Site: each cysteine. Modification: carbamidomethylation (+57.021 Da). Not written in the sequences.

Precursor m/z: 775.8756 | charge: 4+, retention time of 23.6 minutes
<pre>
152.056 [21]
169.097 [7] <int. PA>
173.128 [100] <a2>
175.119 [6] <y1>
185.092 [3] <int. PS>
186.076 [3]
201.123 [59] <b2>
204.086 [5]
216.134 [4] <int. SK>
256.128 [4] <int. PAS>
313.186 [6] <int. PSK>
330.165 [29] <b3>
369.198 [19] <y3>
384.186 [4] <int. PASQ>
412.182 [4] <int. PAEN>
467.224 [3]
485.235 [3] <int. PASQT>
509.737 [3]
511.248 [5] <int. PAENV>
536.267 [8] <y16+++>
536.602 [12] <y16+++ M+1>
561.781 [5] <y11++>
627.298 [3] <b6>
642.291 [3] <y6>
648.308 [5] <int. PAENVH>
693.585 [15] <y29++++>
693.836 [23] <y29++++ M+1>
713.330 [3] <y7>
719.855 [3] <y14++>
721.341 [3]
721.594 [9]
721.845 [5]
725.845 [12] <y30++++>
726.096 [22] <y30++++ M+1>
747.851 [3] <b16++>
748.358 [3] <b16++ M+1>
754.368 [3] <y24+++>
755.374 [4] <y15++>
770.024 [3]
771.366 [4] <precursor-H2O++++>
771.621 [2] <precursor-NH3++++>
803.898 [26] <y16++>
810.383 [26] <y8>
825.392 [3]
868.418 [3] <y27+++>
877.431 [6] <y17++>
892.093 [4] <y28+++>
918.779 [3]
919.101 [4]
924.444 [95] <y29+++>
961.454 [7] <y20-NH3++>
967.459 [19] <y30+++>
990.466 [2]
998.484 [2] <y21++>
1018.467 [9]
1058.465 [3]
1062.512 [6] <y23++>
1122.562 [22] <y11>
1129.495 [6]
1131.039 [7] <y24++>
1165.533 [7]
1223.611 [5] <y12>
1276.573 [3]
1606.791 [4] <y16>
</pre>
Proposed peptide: SLEPAENVHGAGGGAFPASQTPSKPASADGHR (99%)
Modifications: none; Chemical formula: C131H202N42O46; Theoretical neutral mass: 3099.4758 Da; Explained intensity: 86%; Bonds covered: 19 of 31; Observed mass: 3099.473 Da

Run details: For digestion, trypsin was used. Fragment ions were generated by HCD.